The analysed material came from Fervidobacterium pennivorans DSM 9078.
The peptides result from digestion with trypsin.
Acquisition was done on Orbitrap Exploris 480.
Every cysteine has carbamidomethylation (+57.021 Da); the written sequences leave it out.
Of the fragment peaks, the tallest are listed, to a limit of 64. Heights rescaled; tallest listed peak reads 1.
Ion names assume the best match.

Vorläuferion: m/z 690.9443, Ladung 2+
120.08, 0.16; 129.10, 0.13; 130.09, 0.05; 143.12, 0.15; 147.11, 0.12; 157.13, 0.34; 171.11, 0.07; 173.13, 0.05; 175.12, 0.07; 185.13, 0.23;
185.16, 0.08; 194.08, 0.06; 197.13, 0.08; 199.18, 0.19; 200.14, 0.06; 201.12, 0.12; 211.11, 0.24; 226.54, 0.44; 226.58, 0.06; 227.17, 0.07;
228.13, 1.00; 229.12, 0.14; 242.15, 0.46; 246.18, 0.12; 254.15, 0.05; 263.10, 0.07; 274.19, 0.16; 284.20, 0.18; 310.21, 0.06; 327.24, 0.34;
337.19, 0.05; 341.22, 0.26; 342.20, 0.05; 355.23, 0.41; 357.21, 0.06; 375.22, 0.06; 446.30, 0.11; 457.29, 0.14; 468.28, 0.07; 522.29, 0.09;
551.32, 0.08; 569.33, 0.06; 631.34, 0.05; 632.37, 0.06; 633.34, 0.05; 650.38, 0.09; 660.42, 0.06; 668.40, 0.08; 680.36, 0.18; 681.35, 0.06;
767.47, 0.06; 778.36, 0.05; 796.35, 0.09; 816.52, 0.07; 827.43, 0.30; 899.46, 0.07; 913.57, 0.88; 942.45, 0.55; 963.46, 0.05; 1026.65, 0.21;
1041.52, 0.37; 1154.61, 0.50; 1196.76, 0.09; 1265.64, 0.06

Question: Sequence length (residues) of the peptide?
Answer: Residue count: 14.

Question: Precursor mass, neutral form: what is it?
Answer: (m/z − 1.00728) × 2 = 1379.874 Da.

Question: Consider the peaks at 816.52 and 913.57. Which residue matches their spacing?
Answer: Between the peaks lies a gap of 97.05, matching proline (P), for which the residue mass is 97.05.

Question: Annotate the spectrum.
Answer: y1-H2O (129.10), y1-NH3 (130.09), y1 (147.11), a2 (157.13), b2 (185.13), b3 (242.15), y2 (246.18), internal PGV (254.15), internal IGI (284.20), y3-H2O (327.24), b4 (355.23), y4 (446.30), y9^2 (457.29), internal PGVTIT (569.33), y6 (660.42), y8 (816.52), y9 (913.57), y10 (1026.65), y12 (1196.76)

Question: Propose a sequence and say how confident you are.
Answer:
#1 AIGILPGVTITVVK	very high, 99%
Probably co-isolated: VQLVDFGTFEVK, charge 2, m/z 691.37; its peaks: b2 (228.13), b3 (341.22), y3 (375.22), y4 (522.29), y6 (680.36), y7 (827.43), y8 (942.45), y9 (1041.52), y10 (1154.61)